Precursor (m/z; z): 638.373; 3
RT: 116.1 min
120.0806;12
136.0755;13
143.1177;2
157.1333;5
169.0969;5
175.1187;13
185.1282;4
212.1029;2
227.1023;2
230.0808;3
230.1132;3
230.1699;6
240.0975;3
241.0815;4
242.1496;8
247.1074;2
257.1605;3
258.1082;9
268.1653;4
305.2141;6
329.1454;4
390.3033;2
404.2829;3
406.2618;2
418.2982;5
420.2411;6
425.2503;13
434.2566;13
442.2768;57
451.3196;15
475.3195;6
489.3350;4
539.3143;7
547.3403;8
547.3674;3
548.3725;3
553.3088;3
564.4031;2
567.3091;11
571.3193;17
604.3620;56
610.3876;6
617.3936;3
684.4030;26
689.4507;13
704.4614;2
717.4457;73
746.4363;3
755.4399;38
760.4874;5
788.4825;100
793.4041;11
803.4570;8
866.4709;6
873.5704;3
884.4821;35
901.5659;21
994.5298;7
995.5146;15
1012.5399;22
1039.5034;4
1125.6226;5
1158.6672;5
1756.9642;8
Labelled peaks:
- y1 +R, 175.1187
- y4 +PAV, 442.2768
- y5 +E, 571.3193
- y6 +L, 684.4030
- y7 +A, 755.4399
- y8 +E, 884.4821
- y9 +Q, 1012.5399
- y10 +L, 1125.6226
- b1 +(+304.21)-E, 434.2566
- b2 +L, 547.3403
- b3 +G, 604.3620
- b4 +L, 717.4457
- b5 +A, 788.4825
- b6 +L, 901.5659
- b8 +QE, 1158.6672
- y2-NH3, 257.1605
- y4-NH3, 425.2503
- y5-H2O, 553.3088
- y8-H2O, 866.4709
- y9-H2O, 994.5298
- y9-NH3, 995.5146
- a1, 406.2618
- a4, 689.4507
- a5, 760.4874
- a6, 873.5704
- LA-CO internal, 157.1333
- PA internal, 169.0969
- LA internal, 185.1282
- EP internal, 227.1023
- QE-CO internal, 230.1132
- QE-H2O internal, 240.0975
- LQ internal, 242.1496
- QE internal, 258.1082
- PAV internal, 268.1653
- QEA internal, 329.1454
- cleaved tag, 305.2141
Best match: (+304.21)-ELGLALQEALEPAVR (0.99)
Mods: a TMTpro tag on the N-terminus
Calculated monoisotopic mass: 1912.0954 Da
Intensity explained: 80%
Backbone bonds with an ion: 12 of 14
Organism: Mus musculus
Measured neutral mass: 1912.097 Da
Order taken from the database: P12-V14

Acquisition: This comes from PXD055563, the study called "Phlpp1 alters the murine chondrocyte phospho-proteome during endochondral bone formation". organism=Mus musculus. Sample details: material: chondrocytes; extract: total protein (unenriched); fraction: 04. The peptides result from digestion with trypsin. Instrument of acquisition: Orbitrap Fusion Lumos.